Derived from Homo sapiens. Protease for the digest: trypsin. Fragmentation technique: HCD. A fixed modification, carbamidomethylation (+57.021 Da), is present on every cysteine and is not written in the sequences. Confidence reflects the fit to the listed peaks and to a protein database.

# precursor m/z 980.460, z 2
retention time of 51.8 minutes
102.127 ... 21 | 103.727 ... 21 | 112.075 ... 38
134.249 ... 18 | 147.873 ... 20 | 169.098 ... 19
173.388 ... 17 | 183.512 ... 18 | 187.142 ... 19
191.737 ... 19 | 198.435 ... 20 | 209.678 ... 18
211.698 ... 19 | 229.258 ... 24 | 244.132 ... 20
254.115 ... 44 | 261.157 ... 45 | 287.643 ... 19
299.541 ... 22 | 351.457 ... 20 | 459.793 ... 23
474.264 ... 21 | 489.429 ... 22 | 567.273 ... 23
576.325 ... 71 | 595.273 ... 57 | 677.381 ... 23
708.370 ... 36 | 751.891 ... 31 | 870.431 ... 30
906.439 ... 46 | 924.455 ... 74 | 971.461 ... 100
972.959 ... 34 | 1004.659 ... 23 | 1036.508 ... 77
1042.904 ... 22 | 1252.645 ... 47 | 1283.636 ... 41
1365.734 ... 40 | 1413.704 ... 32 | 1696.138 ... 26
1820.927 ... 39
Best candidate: [+42.0106]-PNFGHLTDPFDTPAFNK (strong)
Mods: acetylation on the N-terminus
Backbone bonds with an ion: 5 of 16
Protein match: Nardilysin (NRDC, O43847)
Species: Homo sapiens
Precursor neutral mass: 1958.905 Da
Order taken from the database: P1-N2, F3-H5, L6-D8, P9-T12, P13-F15, N16-K17
Peak annotations:
| m/z | ion |
|---|---|
| 261.157 | y2 +NK |
| 576.325 | y5 +PAF |
| 1036.508 | y9 |
| 254.115 | b2 +[+42.0106]-PN |
| 595.273 | b5 +FGH |
| 244.132 | y2-NH3 |
| 567.273 | y10-H2O++ |
| 112.075 | a1 |
| 971.461 | parent-H2O++ |